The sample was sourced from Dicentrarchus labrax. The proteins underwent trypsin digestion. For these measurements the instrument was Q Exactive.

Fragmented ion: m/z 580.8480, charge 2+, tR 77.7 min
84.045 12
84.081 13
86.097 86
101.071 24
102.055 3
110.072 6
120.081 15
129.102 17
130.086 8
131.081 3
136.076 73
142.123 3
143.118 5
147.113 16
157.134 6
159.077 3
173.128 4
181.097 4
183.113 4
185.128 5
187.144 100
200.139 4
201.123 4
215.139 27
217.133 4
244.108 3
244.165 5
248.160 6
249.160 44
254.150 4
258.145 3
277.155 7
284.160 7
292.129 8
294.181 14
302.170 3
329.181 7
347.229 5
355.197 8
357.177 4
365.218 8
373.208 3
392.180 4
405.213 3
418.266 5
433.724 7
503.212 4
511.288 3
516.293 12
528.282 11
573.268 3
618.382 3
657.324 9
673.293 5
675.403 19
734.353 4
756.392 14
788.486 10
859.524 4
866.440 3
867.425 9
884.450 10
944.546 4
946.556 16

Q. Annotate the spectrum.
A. 147.11 [y1 +K], 248.16 [y2 +T], 347.23 [y3 +V], 418.27 [y4 +A], 618.38 [y6 +SL], 675.40 [y7 +G], 788.49 [y8 +L], 859.52 [y9 +A], 946.56 [y10 +S], 215.14 [b2 +TL], 302.17 [b3 +S], 373.21 [b4 +A], 129.10 [y1-18], 130.09 [y1-17], 284.16 [b3-18], 355.20 [b4-18], 187.14 [a2], 131.08 [internal SA-28], 157.13 [internal AL-28], 159.08 [internal SA], 173.13 [internal LS-28], 183.11 [internal LS-18], 185.13 [internal AL], 201.12 [internal LS], 258.15 [internal LGS], 329.18 [internal SALG], 84.08 [immonium K-17], 86.10 [immonium L/I]

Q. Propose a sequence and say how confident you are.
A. TLSALGSLAVTK
How sure: secure, 99%

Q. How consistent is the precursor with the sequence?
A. Calculated m/z 580.8479 implies an error of +0.2 ppm.

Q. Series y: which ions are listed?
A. y1, y2, y3, y4, y6, y7, y8, y9 and y10.